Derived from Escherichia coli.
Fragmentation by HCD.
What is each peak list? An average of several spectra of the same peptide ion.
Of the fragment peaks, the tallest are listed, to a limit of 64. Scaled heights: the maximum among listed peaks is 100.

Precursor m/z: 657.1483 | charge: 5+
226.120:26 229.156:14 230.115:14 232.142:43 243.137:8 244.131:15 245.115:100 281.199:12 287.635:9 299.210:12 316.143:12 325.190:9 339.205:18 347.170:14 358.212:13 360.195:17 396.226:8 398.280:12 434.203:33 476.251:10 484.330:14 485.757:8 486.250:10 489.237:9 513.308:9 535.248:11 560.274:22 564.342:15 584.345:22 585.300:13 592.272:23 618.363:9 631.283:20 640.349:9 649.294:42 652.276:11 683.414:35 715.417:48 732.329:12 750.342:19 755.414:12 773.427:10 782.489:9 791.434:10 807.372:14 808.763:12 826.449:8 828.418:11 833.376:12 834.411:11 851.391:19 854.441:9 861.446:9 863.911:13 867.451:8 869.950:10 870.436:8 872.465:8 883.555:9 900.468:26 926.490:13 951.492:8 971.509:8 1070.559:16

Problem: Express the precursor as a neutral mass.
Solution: From (m/z − 1.00728) × 5 we get 3280.705 Da.

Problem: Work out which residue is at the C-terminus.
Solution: R (arginine).

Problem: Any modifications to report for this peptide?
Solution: No modifications to list.

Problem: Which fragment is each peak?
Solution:
* 232.142 = y2 +GR
* 347.170 = y3 +D
* 434.203 = y4 +S
* 535.248 = y5 +T
* 592.272 = y6 +G
* 649.294 = y7 +G
* 750.342 = y8 +T
* 851.391 = y9 +T
* 299.210 = b3 +GKL
* 398.280 = b4 +V
* 513.308 = b5 +D
* 584.345 = b6 +A
* 683.414 = b7 +V
* 782.489 = b8 +V
* 869.950 = b16^2
* 926.490 = b17^2 +I
* 773.427 = b21^3
* 287.635 = y6-18^2
* 631.283 = y7-18
* 316.143 = y7-18^2
* 732.329 = y8-18
* 833.376 = y9-18
* 281.199 = b3-18
* 226.120 = int. PQ
* 243.137 = int. EI
* 339.205 = int. PQL

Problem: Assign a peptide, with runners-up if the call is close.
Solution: GKLVDAVVNAVEHYNEIKPQLLTTGGTSDGR (secure, 99%)

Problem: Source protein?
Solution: Succinyl-diaminopimelate desuccinylase (dapE, P0AED7), residues 298 to 328.

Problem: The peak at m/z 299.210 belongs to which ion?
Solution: At m/z 299.210 the ion is b3, which denotes the first 3 residues (GKL), charge 1+.